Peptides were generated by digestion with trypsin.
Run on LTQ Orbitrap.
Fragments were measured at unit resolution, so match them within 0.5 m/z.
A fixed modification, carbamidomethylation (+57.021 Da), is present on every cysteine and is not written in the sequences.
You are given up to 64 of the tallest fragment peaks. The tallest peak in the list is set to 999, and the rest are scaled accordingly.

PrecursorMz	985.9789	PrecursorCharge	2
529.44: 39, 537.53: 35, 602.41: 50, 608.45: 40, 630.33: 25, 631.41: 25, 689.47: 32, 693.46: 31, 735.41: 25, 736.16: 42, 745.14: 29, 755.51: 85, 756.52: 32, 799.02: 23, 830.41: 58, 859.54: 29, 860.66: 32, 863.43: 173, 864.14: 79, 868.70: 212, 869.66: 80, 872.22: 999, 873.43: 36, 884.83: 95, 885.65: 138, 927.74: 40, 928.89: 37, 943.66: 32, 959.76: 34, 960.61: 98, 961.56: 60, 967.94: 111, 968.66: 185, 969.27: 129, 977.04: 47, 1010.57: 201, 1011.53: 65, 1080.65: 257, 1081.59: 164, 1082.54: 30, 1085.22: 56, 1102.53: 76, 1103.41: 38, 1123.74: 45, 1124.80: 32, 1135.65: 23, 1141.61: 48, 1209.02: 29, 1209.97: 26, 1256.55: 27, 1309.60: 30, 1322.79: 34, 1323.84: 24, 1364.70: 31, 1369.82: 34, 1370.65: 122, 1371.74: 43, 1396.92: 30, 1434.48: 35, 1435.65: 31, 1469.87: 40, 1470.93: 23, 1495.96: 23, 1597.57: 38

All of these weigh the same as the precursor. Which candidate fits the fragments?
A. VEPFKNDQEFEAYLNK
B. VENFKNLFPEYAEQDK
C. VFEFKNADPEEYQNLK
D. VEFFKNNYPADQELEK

Answer: A
The counts of b and y ions that match are 11 for A, 1 for B, 5 for C and 1 for D.

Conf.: high
Interpreted peaks: {"y4": 537.53, "y5": 608.45, "y9": 1141.61, "y10": 1256.55, "y11": 1370.65, "y14²⁺": 872.22, "b7": 830.41, "parent-H2O²⁺": 977.04, "y11 13C": 1371.74}